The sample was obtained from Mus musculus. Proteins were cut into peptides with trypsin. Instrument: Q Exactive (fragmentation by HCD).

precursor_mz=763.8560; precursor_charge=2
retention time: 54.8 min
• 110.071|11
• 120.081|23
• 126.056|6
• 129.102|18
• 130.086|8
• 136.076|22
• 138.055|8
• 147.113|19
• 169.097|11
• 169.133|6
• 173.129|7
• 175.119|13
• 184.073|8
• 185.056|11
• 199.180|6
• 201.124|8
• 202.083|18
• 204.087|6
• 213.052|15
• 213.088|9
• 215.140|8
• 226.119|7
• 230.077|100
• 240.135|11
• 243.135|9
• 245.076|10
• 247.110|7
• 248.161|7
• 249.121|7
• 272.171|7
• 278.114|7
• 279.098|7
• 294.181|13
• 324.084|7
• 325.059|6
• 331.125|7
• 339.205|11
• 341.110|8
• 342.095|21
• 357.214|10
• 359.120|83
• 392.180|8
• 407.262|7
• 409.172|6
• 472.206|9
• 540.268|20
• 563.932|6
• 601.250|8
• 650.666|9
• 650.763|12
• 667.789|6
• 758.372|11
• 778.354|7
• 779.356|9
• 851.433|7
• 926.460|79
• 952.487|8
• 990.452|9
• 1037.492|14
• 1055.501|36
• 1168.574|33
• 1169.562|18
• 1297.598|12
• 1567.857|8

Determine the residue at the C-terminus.
Residue: lysine (K).

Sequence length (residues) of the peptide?
A total of 13 residues.

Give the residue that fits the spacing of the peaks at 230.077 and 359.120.
Delta = 129.043; match: glutamate (E) (residue mass 129.043).

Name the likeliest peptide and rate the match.
1. NDEIEPAAFTYEK - 0.99

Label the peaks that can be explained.
b2 230.077
b3 359.120
y8 926.460
y9 1055.501
y10 1168.574
immonium F 120.081
immonium Y 136.076
b3-NH3 342.095
y4 540.268
y1 147.113
a2 202.083
y1-H2O 129.102
b2-NH3 213.052
y9-H2O 1037.492
int. PA 169.097
y6 758.372
int. PAA 240.135
int. DE 245.076
b4 472.206
int. EI 243.135
b3-H2O 341.110
b5 601.250
int. EI-CO 215.140
y1-NH3 130.086
a3 331.125
int. FT 249.121

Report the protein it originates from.
1-phosphatidylinositol 4,5-bisphosphate phosphodiesterase (Plcb4, Q91UZ1), residues 196 to 208.

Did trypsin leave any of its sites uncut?
None were missed.

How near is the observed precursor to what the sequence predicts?
From the calculated m/z, 763.8541, an error of +2.5 ppm follows.